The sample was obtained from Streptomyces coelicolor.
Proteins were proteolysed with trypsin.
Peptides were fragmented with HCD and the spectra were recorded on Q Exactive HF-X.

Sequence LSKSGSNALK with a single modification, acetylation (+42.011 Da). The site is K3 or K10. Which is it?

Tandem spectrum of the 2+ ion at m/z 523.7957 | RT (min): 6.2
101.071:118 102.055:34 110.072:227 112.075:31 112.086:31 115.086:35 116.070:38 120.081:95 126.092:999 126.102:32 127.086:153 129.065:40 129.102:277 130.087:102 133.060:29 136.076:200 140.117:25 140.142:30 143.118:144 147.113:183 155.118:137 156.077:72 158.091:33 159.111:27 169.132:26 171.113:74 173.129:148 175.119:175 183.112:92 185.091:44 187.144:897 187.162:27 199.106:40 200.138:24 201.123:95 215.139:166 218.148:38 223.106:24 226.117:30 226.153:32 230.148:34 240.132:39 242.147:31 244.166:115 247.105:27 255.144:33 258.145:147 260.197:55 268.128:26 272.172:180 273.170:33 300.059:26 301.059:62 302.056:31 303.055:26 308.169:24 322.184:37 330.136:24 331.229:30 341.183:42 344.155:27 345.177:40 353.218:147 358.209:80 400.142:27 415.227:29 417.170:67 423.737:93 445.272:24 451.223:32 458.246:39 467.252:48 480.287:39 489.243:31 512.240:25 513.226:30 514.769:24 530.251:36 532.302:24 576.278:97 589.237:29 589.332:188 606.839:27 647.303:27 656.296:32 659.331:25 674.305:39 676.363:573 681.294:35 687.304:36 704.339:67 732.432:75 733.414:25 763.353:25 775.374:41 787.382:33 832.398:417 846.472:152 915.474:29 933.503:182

Fits K3, not K10: y1 at 147.113, y6 at 589.332 and y7 at 676.363. Answer: K3 (LSK(ac)SGSNALK).

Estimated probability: 99%
Peak identities:
* 147.113 = y1
* 260.197 = y2
* 331.229 = y3
* 445.272 = y4
* 532.302 = y5
* 589.332 = y6
* 676.363 = y7
* 846.472 = y8
* 423.737 = y8++
* 933.503 = y9
* 467.252 = y9++
* 201.123 = b2
* 258.145 = b5++
* 787.382 = b8
* 129.102 = y1-H2O
* 130.087 = y1-NH3
* 659.331 = y7-NH3
* 415.227 = y8-NH3++
* 915.474 = y9-H2O
* 458.246 = y9-H2O++
* 183.112 = b2-H2O
* 353.218 = b3-H2O
* 173.129 = a2
* 345.177 = internal SK(ac)S
* 126.092 = imm. K(ac)-NH3
* 143.118 = imm. K(ac)